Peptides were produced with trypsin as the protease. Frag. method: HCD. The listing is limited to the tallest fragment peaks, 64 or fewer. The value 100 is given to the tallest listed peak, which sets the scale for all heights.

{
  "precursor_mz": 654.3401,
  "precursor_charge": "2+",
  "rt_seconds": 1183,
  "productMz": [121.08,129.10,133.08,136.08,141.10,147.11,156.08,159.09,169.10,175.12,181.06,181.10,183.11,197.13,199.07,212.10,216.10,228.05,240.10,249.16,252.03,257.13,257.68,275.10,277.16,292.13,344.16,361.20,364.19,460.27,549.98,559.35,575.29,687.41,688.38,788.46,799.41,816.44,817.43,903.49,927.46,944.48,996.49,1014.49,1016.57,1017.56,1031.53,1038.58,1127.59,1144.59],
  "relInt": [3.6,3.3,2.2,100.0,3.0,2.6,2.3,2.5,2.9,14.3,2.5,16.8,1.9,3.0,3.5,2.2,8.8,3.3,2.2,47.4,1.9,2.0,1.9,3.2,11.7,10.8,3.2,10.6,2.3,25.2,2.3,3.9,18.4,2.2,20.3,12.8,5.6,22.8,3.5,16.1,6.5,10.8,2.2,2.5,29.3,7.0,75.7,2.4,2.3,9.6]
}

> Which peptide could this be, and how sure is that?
{"YLSQQIDVWR": "99%"}

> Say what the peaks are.
y1 +R 175.12
y2 +W 361.20
y3 +V 460.27
y4 +D 575.29
y5 +I 688.38
y6 +Q 816.44
y7 +Q 944.48
y8 +S 1031.53
y9 +L 1144.59
b2 +YL 277.16
b3 +S 364.19
y6-NH3 799.41
y7-NH3 927.46
y8-NH3 1014.49
y9-NH3 1127.59
a2 249.16
internal SQ 216.10
internal QQ 257.13
Y immonium 136.08
W immonium 159.09

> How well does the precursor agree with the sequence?
Compared with the calculated m/z (654.3408), the error amounts to -1.0 ppm.